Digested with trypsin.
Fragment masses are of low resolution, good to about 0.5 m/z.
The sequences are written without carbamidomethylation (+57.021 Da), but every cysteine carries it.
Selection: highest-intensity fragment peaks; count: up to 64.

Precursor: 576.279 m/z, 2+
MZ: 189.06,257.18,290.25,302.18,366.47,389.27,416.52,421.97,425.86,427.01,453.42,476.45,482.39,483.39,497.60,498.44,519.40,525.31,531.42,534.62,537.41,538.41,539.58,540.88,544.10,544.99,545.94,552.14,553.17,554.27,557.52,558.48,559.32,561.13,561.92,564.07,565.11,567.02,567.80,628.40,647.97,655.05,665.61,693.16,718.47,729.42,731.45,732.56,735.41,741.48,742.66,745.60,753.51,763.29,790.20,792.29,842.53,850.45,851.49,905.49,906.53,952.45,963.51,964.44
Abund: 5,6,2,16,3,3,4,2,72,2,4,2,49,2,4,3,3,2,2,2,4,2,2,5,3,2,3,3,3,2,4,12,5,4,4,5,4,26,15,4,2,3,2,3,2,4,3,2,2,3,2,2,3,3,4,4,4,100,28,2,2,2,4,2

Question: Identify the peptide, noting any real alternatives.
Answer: GMLPSNYVDR, probability 0.99

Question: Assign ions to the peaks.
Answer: y2 at 290.25 | y3 at 389.27 | y6 at 753.51 | y7 at 850.45 | y7++ at 425.86 | y8 at 963.51 | y8++ at 482.39 | b2 at 189.06 | b3 at 302.18 | b7 at 763.29 | precursor-H2O++ at 567.02 | y7 isotope at 851.49 | y8 isotope at 964.44

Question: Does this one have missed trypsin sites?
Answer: Missed sites: 0.

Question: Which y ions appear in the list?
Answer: y2, y3, y6, y7 and y8.